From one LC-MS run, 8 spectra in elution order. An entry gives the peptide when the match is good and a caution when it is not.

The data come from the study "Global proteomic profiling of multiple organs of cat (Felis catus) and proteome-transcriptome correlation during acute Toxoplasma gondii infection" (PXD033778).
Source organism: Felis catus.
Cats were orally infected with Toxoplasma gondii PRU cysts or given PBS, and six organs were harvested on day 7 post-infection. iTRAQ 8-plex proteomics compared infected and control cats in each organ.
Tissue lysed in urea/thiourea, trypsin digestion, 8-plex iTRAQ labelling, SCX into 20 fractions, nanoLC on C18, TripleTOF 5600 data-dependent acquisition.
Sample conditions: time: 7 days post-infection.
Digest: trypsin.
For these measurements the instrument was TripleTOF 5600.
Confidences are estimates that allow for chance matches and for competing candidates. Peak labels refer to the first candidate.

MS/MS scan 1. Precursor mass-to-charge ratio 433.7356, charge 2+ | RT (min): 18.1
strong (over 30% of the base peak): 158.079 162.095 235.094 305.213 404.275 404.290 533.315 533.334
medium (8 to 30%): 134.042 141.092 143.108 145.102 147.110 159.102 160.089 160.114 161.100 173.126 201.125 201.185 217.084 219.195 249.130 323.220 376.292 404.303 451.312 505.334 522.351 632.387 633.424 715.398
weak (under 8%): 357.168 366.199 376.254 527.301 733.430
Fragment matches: nothing assigned
Proposed peptide: unidentified

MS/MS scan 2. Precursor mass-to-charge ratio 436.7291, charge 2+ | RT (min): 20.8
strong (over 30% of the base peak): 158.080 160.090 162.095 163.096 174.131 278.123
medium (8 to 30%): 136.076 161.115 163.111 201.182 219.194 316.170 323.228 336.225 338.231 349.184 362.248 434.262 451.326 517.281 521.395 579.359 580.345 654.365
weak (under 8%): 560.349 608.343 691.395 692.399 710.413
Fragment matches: nothing assigned
Proposed peptide: unassigned

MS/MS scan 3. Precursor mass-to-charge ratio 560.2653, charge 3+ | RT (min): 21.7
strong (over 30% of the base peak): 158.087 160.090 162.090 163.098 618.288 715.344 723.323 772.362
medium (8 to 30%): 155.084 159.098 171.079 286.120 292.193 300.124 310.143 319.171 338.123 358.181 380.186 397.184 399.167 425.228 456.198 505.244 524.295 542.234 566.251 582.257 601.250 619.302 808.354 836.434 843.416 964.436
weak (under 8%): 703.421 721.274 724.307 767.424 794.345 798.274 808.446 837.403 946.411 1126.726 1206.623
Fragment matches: nothing assigned
Proposed peptide: none found

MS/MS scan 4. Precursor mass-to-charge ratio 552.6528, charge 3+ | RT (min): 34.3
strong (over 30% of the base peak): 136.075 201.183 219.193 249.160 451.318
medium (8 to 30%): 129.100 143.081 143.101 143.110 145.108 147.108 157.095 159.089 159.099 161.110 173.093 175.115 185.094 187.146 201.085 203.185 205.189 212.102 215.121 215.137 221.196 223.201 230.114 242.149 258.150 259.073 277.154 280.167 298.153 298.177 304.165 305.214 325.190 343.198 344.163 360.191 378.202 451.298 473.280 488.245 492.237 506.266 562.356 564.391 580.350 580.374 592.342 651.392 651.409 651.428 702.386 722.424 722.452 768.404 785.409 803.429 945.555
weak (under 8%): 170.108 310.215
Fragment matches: nothing assigned
Proposed peptide: unassigned

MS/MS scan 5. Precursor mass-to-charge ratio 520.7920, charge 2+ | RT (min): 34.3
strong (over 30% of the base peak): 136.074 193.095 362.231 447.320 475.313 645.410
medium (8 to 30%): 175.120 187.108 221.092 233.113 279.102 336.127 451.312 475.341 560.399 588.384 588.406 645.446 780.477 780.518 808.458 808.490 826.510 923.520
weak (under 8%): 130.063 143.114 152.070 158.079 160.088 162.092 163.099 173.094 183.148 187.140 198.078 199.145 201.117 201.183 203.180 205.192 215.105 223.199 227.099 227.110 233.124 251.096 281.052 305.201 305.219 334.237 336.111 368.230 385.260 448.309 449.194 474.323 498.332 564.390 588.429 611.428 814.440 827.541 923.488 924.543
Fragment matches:
233.113 → y2
362.231 → b1
475.313 → b2
588.406 → b3
808.490 → b5
923.520 → b6
215.105 → y2-18
334.237 → a1
447.320 → a2
560.399 → a3
221.092 → int GY
136.074 → imm(Y)
Proposed peptide: [iTRAQ8plex]-GIIGYDV (prob. 55%)

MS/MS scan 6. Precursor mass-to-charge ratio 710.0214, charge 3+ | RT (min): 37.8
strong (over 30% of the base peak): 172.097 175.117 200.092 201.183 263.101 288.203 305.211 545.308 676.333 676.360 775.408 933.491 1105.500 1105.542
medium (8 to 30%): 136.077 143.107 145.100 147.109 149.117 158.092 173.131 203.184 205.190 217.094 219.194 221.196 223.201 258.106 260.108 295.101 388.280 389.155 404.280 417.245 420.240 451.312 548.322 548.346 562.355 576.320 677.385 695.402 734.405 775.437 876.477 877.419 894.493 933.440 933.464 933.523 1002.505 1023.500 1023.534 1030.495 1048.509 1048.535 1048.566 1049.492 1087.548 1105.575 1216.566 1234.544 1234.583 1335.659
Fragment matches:
175.117 → y1
288.203 → y2
548.322 → y4
548.346 → b2
695.402 → b3
933.523 → b5
1048.535 → b6
676.360 → b9(2+)
158.092 → y1-17
305.211 → whole tag
Proposed peptide: [iTRAQ8plex]-RSFTHDTTTDNIM[Oxidation]LR (prob. 45%)

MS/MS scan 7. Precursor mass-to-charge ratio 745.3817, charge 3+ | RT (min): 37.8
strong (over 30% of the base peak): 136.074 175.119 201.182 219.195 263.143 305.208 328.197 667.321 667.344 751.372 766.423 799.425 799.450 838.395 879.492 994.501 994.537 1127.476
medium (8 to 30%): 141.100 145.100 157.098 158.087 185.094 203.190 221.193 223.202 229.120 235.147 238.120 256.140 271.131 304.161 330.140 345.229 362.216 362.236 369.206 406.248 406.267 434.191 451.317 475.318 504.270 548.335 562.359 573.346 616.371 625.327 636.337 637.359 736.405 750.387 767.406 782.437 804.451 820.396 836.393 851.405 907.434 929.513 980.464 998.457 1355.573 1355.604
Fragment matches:
175.119 → y1
304.161 → y2
504.270 → y4
667.344 → y5
766.423 → y6
879.492 → y7
994.537 → y8
406.267 → b1
751.372 → b4
838.395 → b5
998.457 → b6
1127.476 → b7
1355.604 → b9
820.396 → b5-18
136.074 → imm(Y)
Proposed peptide: [iTRAQ8plex]-TTEDSC[Carbamidomethyl]ELDLVYVTER (prob. 90%)
Calculated mass: 2233.0727 Da
Precursor mass error: +22.6 ppm
Species: Felis catus
Order not fixed by the main ion series: T2-D4, V13-T14

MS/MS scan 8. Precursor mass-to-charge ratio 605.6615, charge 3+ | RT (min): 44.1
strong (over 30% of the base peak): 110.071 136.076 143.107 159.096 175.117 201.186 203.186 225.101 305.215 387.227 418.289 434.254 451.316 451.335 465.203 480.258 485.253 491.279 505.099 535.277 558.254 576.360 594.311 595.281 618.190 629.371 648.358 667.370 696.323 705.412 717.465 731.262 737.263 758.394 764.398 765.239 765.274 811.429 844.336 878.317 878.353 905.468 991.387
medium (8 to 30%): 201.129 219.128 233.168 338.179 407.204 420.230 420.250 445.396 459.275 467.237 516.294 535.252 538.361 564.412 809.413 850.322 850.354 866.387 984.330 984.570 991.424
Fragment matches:
175.117 → y1
516.294 → y4
629.371 → y5
905.468 → y7
420.250 → b1
535.277 → b2
648.358 → b3
811.429 → b4
136.076 → imm(Y)
305.215 → whole tag
Proposed peptide: [iTRAQ8plex]-DDIYVFEININR (prob. 70%)